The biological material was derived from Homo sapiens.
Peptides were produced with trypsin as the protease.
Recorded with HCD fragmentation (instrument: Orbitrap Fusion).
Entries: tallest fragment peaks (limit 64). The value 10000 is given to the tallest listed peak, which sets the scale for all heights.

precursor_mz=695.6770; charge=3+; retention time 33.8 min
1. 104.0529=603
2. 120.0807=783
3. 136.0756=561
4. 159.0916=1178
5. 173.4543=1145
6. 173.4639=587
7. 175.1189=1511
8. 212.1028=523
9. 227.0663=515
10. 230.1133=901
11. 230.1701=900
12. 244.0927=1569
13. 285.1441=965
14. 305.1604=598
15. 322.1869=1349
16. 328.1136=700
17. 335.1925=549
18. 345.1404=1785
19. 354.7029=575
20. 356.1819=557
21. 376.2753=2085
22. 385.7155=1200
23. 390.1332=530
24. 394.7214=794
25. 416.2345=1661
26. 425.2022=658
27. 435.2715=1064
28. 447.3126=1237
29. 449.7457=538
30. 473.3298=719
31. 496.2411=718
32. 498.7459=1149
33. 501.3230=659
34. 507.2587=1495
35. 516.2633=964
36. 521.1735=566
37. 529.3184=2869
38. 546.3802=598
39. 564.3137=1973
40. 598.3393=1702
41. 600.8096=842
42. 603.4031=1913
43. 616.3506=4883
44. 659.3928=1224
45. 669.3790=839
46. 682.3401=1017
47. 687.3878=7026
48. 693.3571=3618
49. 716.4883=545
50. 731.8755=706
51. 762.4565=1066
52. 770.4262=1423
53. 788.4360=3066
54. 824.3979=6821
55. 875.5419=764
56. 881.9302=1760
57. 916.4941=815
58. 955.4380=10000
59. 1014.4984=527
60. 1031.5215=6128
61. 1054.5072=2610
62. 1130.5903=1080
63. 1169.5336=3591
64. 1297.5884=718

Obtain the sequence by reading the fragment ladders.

The precursor has m/z 695.6770 and charge 3+, which gives a neutral mass of 2084.009 Da.

y ladder as read from the C-terminus, with water plus a proton (19.018) as the base:
y1 175.1189: +156.1011 = R
y2 322.1869: +147.0680 = F
y3 435.2715: +113.0846 = L/I
y4 564.3137: +129.0422 = E
y5 693.3571: +129.0434 = E
y6 824.3979: +131.0408 = M
y7 955.4380: +131.0401 = M
y8 1054.5072: +99.0692 = V
y9 1169.5336: +115.0264 = D
y10 1297.5884: +128.0548 = Q
From the final y ion to the whole peptide (MH+): 787.43 = a gap, left open

b series from the N-terminal end, starting value H+ (1.007):
b? 416.2345: +415.2272 = possibly W, or A + D, or E + G, after taking off the terminal +229.16
b? 529.3184: +113.0839 = L/I
b? 616.3506: +87.0322 = S
b? 687.3878: +71.0372 = A
b? 788.4360: +101.0482 = T
b? 916.4941: +128.0581 = Q
b? 1031.5215: +115.0274 = D
b? 1130.5903: +99.0688 = V

That gives [gap 415.2272]LSATQDVMMEELFR; these steps do not settle the rest. Each L may be isoleucine.

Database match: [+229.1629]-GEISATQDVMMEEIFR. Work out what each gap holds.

- [+229.1629]-GE: calculated 415.227, observed 415.2272
Whole peptide: calculated 2084.012 Da, measured 2084.009.

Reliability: 99%
What each peak is:
y7 955.44
b5 687.39
y6 824.40
b8 1031.52
b4 616.35
y5 693.36
y9 1169.53
b6 788.44
b3 529.32
y8 1054.51
y4 564.31
int TQD 345.14
b4-H2O 598.34
b2 416.23
int QD 244.09
y1 175.12
b6-H2O 770.43
y2 322.19
a5 659.39
b9 1130.59
y3 435.27
int TQ 230.11
whole tag 230.17
b5-H2O 669.38
b7 916.49
imm(F) 120.08
y10 1297.59
a3 501.32
imm(M) 104.05
y2-NH3 305.16
int MMEE 521.17
int MEE 390.13
b8-NH3 1014.50
int TQ-H2O 212.10